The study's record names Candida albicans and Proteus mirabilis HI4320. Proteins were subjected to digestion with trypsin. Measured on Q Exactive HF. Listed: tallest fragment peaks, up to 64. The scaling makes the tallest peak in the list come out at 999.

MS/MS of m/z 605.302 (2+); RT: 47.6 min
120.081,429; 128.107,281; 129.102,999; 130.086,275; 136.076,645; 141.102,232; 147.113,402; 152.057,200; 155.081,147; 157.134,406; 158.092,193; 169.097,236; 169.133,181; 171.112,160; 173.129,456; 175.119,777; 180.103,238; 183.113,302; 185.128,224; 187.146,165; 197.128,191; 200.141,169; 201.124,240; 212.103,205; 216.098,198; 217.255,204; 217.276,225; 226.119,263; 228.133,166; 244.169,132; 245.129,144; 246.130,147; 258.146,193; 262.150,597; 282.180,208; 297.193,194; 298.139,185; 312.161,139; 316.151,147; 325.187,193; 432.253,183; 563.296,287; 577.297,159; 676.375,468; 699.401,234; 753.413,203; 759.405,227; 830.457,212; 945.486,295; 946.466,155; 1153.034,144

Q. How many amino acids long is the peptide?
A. Length: 11 residues.

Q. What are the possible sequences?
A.
1) VTDAM(+15.99)LMVASR	secure, 99%

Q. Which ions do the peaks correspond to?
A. 175.119 = y1 | 262.150 = y2 | 676.375 = y6 | 173.129 = a2 | 183.113 = b2-H2O | 945.486 = y9-CH4SO | 563.296 = y5 | 201.124 = b2 | 830.457 = y8-CH4SO | 158.092 = y1-NH3 | 258.146 = internal VAS | 298.139 = b3-H2O | 432.253 = y4 | 316.151 = b3 | 245.129 = y2-NH3